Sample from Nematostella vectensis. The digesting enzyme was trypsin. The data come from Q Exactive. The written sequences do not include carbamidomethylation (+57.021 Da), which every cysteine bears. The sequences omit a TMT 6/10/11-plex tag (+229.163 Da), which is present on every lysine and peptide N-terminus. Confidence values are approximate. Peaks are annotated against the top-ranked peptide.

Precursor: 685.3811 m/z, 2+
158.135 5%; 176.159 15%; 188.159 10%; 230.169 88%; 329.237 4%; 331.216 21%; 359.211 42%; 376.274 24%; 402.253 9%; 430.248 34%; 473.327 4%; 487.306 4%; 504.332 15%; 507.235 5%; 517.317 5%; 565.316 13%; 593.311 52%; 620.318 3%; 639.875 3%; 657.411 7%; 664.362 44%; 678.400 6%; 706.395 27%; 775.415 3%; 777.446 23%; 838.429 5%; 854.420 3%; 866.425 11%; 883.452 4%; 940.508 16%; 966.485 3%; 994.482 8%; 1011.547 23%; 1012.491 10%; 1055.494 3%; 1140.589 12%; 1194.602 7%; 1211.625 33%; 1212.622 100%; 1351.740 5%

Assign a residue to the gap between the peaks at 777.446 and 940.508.
The distance between the peaks is 163.062, which fits the residue mass of tyrosine (Y), 163.063.

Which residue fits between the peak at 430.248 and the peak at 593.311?
Subtraction gives 163.063, which matches the residue mass of tyrosine (Y) (163.063).

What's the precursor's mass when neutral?
1368.748 Da, calculated as (m/z − 1.00728) × 2.

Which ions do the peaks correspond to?
ion	m/z
y1 +K	376.274
y2 +Q	504.332
y3 +C	664.362
y4 +I	777.446
y5 +Y	940.508
y6 +A	1011.547
b1 +E	359.211
b2 +A	430.248
b3 +Y	593.311
b4 +I	706.395
b5 +C	866.425
b6 +Q	994.482
y2-NH3	487.306
a1	331.216
a2	402.253
a3	565.316
a4	678.400
a5	838.429
a6	966.485
tag ion	230.169

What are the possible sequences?
EAYICQK (confident, 99%)

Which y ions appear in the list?
y1, y2, y3, y4, y5 and y6.

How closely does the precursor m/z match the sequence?
Calculated m/z: 685.3811; error: -0.1 ppm.